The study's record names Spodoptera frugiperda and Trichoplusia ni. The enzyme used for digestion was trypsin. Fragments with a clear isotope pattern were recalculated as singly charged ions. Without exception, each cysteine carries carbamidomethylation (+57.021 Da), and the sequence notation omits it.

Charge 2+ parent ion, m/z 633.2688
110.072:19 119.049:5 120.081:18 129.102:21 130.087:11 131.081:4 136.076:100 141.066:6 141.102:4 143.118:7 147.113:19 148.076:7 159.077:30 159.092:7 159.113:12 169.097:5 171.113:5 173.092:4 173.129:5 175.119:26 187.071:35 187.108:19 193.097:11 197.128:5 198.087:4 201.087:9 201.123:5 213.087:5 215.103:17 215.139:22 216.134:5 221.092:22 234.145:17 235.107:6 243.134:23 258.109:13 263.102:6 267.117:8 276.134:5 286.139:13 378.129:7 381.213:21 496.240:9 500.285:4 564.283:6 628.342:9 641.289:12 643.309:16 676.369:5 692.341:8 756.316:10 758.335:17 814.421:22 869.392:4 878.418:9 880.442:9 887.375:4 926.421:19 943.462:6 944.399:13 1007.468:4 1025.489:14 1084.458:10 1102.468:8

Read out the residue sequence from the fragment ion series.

Precursor at m/z 633.2688 and 2+, hence neutral mass 1264.523 Da.

In the y series, reading runs from the C-terminus and begins at water plus a proton (19.018):
y1 147.113: +128.095 = K
y2 234.145: +87.032 = S
y3 381.213: +147.068 = F
y4 496.240: +115.027 = D
y5 643.309: +147.069 = F
y6 758.335: +115.026 = D
y7 887.375: +129.040 = E
y8 944.399: +57.024 = G
y10 1102.468: +158.069 = tentatively A + S, or G + T, order unknown
Last y ion to MH+: 163.06 = Y

The steps fix Y<gap 158.069>GEDFDFSK, where a mass stands for residues that they leave open.

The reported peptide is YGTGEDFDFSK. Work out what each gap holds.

The gap of 158.069 is GT, calculated 158.069.
Calculated mass 1264.525 Da; observed 1264.523 Da.

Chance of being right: 99%
Annotation:
120.081,imm F
129.102,y1-H2O
130.087,y1-NH3
136.076,imm Y
147.113,y1
193.097,a2
216.134,y2-H2O
221.092,b2
234.145,y2
378.129,int(DFD)
381.213,y3
496.240,y4
643.309,y5
758.335,y6
887.375,y7
944.399,y8
1084.458,y10-H2O
1102.468,y10